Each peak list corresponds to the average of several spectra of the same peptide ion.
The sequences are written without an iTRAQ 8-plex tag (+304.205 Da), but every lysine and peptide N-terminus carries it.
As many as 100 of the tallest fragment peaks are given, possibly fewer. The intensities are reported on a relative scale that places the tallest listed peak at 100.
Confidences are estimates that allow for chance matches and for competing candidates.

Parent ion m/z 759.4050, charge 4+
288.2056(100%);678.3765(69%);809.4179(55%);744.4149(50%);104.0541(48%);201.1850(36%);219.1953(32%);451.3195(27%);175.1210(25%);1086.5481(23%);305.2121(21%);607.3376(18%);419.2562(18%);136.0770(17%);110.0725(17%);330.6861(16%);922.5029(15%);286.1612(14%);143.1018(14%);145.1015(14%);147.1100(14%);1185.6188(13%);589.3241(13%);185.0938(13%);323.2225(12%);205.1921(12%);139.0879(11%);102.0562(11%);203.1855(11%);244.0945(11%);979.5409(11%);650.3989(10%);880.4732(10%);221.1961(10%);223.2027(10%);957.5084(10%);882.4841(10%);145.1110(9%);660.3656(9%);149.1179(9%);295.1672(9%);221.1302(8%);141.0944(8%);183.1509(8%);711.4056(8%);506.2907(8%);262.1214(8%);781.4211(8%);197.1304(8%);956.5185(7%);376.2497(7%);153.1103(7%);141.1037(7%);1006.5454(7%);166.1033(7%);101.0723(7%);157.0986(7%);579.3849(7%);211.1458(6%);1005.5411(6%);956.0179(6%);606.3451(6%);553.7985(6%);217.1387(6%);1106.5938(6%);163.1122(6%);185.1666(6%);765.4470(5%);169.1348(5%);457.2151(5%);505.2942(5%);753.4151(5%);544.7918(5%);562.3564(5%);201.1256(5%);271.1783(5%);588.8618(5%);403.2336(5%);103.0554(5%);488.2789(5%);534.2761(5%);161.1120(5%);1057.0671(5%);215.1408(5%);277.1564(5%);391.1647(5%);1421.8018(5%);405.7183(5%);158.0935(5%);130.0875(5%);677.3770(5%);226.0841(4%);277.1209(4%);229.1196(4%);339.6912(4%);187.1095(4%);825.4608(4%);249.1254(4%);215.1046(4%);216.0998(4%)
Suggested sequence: NSTAMLTTFNEVNMKPIMDLR
Assignment confidence: 0.99
Elemental formula: C117[13C]14H220N34[15N]2O39S3 | Calculated mass: 3033.5911 Da | Bond coverage: 17 of 20 | Protein: Dihydrolipoyllysine-residue succinyltransferase component of 2-oxoglutarate dehydrogenase complex (sucB, P0AFG6) | Location: 197-217 | Protein's organism: Escherichia coli
Peak labels: 175.1210 [y1] | 288.2056 [y2] | 403.2336 [y3] | 534.2761 [y4] | 744.4149 [y6] | 588.8618 [y7++] | 1421.8018 [y9] | 711.4056 [y9++] | 825.4608 [y11++] | 882.4841 [y12++] | 956.0179 [y13++] | 1006.5454 [y14++] | 1057.0671 [y15++] | 419.2562 [b1] | 506.2907 [b2] | 607.3376 [b3] | 678.3765 [b4] | 809.4179 [b5] | 922.5029 [b6] | 158.0935 [y1-NH3] | 271.1783 [y2-NH3] | 488.2789 [b2-H2O] | 589.3241 [b3-H2O] | 660.3656 [b4-H2O] | 1005.5411 [b7-H2O] | 1106.5938 [b8-H2O] | 781.4211 [a5] | 183.1509 [int PI-CO] | 197.1304 [int LT-H2O] | 201.1256 [int EV-CO] | 211.1458 [int PI] | 215.1408 [int LT] | 216.0998 [int NE-CO] | 221.1302 [int TF-CO] | 226.0841 [int NE-H2O] | 229.1196 [int EV] | 244.0945 [int NE] | 249.1254 [int TF] | 262.1214 [int FN] | 391.1647 [int FNE] | 457.2151 [int NEVN] | 102.0562 [imm E] | 104.0541 [imm M] | 305.2121 [cleaved tag] | 956.5185 [y13++ M+1]

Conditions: Sample source (organism): Escherichia coli. Acquired with HCD fragmentation.